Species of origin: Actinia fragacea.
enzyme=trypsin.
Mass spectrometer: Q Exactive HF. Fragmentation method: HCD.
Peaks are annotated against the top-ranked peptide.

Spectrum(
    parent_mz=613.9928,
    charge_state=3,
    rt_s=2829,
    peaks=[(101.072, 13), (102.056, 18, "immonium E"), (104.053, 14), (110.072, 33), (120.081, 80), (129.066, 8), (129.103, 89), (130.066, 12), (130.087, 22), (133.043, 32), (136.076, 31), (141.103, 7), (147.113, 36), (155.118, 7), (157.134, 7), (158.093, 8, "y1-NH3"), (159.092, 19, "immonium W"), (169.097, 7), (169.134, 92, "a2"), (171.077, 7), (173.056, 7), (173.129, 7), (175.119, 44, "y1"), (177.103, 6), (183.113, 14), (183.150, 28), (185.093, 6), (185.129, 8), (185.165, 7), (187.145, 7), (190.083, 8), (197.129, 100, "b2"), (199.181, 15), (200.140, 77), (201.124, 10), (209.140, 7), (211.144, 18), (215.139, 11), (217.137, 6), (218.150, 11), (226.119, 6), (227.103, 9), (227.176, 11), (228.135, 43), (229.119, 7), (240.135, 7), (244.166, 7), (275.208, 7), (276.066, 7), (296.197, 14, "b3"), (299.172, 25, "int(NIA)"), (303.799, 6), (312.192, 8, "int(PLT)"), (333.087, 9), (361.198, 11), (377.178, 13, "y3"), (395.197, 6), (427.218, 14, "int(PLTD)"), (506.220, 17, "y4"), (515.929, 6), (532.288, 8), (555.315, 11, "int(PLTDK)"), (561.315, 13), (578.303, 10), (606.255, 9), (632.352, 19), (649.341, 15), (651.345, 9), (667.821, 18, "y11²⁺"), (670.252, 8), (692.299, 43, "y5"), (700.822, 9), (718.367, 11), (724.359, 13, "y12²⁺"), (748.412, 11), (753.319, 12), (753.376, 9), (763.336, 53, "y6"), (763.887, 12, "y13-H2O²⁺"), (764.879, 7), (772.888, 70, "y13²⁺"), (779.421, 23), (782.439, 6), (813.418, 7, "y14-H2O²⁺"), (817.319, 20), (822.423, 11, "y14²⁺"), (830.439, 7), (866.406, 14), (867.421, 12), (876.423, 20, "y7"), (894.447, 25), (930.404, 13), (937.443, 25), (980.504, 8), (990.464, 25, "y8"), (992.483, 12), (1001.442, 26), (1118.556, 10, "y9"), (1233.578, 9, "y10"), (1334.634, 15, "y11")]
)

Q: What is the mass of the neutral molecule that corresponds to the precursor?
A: 1838.957 Da; that is (m/z − 1.00728) times 3.

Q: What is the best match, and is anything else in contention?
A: VPVPLTDKNIAWESDR
ID confidence: 99%